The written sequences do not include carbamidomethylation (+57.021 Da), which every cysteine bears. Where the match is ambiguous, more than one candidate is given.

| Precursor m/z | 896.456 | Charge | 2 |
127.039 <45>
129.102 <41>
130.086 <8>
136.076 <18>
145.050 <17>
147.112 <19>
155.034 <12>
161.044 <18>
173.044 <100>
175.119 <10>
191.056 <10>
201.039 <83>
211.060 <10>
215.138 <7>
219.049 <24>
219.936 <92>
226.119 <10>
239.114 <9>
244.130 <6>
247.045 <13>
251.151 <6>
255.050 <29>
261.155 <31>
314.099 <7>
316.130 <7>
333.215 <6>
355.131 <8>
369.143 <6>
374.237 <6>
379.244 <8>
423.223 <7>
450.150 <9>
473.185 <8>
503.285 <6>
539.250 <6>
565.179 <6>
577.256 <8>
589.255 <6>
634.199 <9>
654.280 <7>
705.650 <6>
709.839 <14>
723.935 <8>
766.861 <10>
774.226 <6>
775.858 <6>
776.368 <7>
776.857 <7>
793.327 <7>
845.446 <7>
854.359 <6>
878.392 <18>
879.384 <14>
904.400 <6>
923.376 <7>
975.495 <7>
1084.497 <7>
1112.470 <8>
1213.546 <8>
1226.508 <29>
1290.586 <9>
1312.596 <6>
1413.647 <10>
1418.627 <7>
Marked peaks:
- 147.112: y1 +K
- 261.155: y2 +N
- 374.237: y3 +L
- 503.285: y4 +E
- 1084.497: y8
- 1213.546: y9 +E
- 1312.596: y10 +V
- 1413.647: y11 +T
- 775.858: y12 2+ +H
- 379.244: b3 +KIH
- 709.839: b11 2+
- 129.102: y1-H2O
- 130.086: y1-NH3
- 244.130: y2-NH3
- 766.861: y12-H2O 2+
Possible identities:
#1 KIHTVEHEWEELNK, 99%
Elemental formula: C80H122N22O25; Backbone bonds with an ion: 9 of 13; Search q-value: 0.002; Protein match: Heat shock protein 90 (PF3D7_0708400, Q8IC05); Position in protein: 298-311; Species: Plasmodium falciparum; Neutral mass: 1790.897 Da; Order not shown by the fragments: K1-I2, H7-E10

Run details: The sample was obtained from Plasmodium falciparum 3D7. Conditions of this sample: material: parasite lysate (asexual erythrocytic stages); genotype: GFP-expressing control; treatment: GFP-Trap immunoprecipitation; time: asynchronous culture; medium: RPMI 1640-albumax with human erythrocytes; extract: GFP-Trap eluate, in-gel tryptic digest. The protease used was trypsin. Instrument: Q Exactive HF (fragmentation by HCD).